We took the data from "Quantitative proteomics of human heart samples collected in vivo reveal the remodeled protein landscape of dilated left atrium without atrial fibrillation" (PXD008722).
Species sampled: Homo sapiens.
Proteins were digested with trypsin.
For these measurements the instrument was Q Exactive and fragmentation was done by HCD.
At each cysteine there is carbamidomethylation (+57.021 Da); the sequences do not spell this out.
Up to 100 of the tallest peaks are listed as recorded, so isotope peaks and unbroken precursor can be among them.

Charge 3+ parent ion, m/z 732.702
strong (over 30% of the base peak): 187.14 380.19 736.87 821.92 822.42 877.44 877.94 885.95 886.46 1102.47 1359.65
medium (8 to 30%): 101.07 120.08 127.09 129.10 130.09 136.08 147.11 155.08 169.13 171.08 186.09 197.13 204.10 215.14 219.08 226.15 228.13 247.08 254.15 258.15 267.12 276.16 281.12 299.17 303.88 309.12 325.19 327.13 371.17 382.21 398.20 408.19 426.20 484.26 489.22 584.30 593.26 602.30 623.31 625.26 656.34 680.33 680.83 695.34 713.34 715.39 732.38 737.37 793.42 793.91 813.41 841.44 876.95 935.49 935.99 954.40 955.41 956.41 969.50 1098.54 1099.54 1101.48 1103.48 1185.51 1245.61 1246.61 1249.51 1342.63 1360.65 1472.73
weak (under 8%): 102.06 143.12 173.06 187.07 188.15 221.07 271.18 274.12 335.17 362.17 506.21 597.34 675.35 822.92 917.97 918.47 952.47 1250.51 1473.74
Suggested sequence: GDGPVQGIINFEQKESN(-17.03)GPVK - more likely than not
Ions assigned: 101.07 = imm. Q, 102.06 = imm. E, 120.08 = imm. F, 127.09 = internal-GP-28, 129.10 = y1-18, 130.09 = y1-17, 147.11 = y1, 155.08 = internal-GP, 169.13 = internal-PV-28, 173.06 = b2, 186.09 = internal-QG, 197.13 = internal-PV, 228.13 = internal-VQ, 254.15 = internal-GPV, 258.15 = internal-KE, 299.17 = internal-QGI, 309.12 = b4-18, 325.19 = internal-PVQ, 327.13 = b4, 382.21 = internal-GPVQ, 398.20 = a5, 408.19 = b5-18, 426.20 = b5, 584.30 = y6, 623.31 = y11^2, 656.34 = y18^3, 675.35 = y19^3, 680.33 = y12^2, 680.83 = y12^2 iso1, 695.34 = y7-18, 713.34 = y7, 736.87 = y13^2, 737.37 = y13^2 iso1, 793.42 = y14^2, 793.91 = y14^2 iso1, 813.41 = y15-17^2, 821.92 = y15^2, 822.42 = y15^2 iso1, 822.92 = y15^2 iso2, 841.44 = y8, 876.95 = y16-18^2, 877.44 = y16-17^2, 877.94 = y16-17^2 iso1, 885.95 = y16^2, 886.46 = y16^2 iso1, 935.49 = y17^2, 935.99 = y17^2 iso1, 952.47 = y9-17, 969.50 = y9, 1098.54 = precursor^2, 1245.61 = y11, 1246.61 = y11 iso1, 1342.63 = y12-17, 1359.65 = y12, 1360.65 = y12 iso1, 1472.73 = y13, 1473.74 = y13 iso1